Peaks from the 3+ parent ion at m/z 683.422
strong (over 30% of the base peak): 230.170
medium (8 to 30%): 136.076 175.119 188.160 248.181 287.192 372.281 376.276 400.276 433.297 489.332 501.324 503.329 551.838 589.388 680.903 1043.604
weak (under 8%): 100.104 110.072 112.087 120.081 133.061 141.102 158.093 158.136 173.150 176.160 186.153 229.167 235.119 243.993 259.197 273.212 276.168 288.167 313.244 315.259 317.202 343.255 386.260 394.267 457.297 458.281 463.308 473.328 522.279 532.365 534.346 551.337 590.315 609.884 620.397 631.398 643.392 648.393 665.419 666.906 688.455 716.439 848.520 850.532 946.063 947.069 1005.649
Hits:
#1 [+229.1629]-GLTFK[+229.1629]PGSNVGVGK[+229.1629] (confidence 99%)
Formula: C85[13C]12H161N20[15N]3O24
Monoisotopic mass: 2047.2398 Da
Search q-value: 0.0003
From protein: Large ribosomal subunit protein bL27c (rpl27, Q4G3B1)
Protein positions: 42-55
Species: Emiliania huxleyi
Neutral mass: 2047.244 Da
Residues whose order the peaks leave open: P6-N9
Annotation:
ion	m/z
intact tag	230.170
y2	433.297
y4	589.388
y1	376.276
b1	287.192
b5++	503.329
a2	372.281
b2	400.276
y9	1043.604
b9++	680.903
b3	501.324
b4	648.393
Imm-F	120.081
y3	532.365
a4	620.397
a3	473.328
y5	688.455
a1	259.197
b5	1005.649

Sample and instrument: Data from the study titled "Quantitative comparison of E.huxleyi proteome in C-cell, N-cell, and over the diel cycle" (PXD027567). Organism(s): Emiliania huxleyi. Proteins were proteolysed with trypsin. Which instrument and fragmentation? Q Exactive HF and HCD.